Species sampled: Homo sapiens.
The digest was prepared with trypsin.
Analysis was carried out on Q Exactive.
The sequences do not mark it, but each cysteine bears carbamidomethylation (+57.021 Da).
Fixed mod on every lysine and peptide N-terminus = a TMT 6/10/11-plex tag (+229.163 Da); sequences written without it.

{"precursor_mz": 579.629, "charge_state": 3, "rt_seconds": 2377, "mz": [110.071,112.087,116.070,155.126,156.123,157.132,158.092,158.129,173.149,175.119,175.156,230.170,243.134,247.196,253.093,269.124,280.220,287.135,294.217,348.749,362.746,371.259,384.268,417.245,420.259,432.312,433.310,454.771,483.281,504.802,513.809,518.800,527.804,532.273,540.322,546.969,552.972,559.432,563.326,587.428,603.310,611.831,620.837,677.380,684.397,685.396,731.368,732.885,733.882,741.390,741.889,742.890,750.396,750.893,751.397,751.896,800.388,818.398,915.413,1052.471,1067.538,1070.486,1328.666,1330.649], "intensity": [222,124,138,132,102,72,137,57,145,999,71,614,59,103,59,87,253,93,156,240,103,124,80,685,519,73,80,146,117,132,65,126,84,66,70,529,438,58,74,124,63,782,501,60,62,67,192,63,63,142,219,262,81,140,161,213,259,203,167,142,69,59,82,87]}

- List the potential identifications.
  KHDS[+79.9663]GAADLER
Estimated probability: 0.99

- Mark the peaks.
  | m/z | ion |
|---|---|
| 110.07 | immonium H |
| 112.09 | immonium R-NH3 |
| 158.09 | y_1-NH3 |
| 175.12 | y_1 |
| 230.17 | intact tag |
| 243.13 | internal LE |
| 253.09 | internal HD |
| 287.14 | y_2-NH3 |
| 294.22 | b_1²⁺ |
| 362.75 | b_2²⁺ |
| 417.25 | y_3 |
| 420.26 | b_3²⁺ |
| 454.77 | b_4-H3PO4²⁺ |
| 483.28 | b_5-H3PO4²⁺ |
| 518.80 | b_6-H3PO4²⁺ |
| 532.27 | y_4 |
| 546.97 | precursor-H3PO4³⁺ |
| 559.43 | a_1 |
| 587.43 | b_1 |
| 603.31 | y_5 |
| 611.83 | b_8-H3PO4²⁺ |
| 731.37 | y_7 |
| 800.39 | y_8-H3PO4 |
| 915.41 | y_9-H3PO4 |
| 1052.47 | y_10-H3PO4 |

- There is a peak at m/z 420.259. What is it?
  m/z 420.259 corresponds to b_3²⁺, i.e. the first 3 residues (KHD), charge 2+.

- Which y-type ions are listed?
  y1, y3, y4, y5 and y7.

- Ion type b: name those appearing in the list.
  b1, b2 and b3.